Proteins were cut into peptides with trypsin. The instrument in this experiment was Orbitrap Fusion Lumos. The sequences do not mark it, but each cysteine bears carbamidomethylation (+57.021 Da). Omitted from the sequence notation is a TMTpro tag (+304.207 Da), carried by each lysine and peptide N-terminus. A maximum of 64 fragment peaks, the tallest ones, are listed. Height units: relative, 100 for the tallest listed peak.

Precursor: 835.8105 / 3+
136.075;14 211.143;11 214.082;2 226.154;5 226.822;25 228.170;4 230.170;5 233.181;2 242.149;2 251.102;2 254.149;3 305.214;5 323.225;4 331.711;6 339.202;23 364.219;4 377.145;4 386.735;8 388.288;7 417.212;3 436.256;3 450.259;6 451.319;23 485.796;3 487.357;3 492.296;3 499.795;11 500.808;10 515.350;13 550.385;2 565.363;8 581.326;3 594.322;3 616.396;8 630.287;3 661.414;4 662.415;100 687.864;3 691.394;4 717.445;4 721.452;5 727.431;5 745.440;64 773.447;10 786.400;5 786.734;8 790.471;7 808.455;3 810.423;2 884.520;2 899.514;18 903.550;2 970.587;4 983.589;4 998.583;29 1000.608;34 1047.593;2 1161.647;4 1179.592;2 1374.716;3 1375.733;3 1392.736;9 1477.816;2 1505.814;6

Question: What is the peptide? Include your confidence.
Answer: PITEPGVYSSGIPLQPNK [0.99]

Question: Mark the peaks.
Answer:
136.075	immonium Y
211.143	internal-IP
242.149	internal-LQ
251.102	internal-YS
254.149	internal-PGV
305.214	intact tag
331.711	y3^2
339.202	internal-PLQ
417.212	internal-PGVY
436.256	internal-PLQP
451.319	y1
487.357	a2
492.296	y6-17^2
500.808	y6^2
515.350	b2
565.363	y2
616.396	b3
662.415	y3
717.445	a4
727.431	b4-18
745.440	b4
773.447	y4-17
790.471	y4
899.514	b6
903.550	y5
970.587	a7
983.589	y6-17
998.583	b7
1000.608	y6
1161.647	b8
1374.716	b11-18
1392.736	b11
1477.816	a12
1505.814	b12

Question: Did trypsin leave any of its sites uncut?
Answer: The peptide contains none.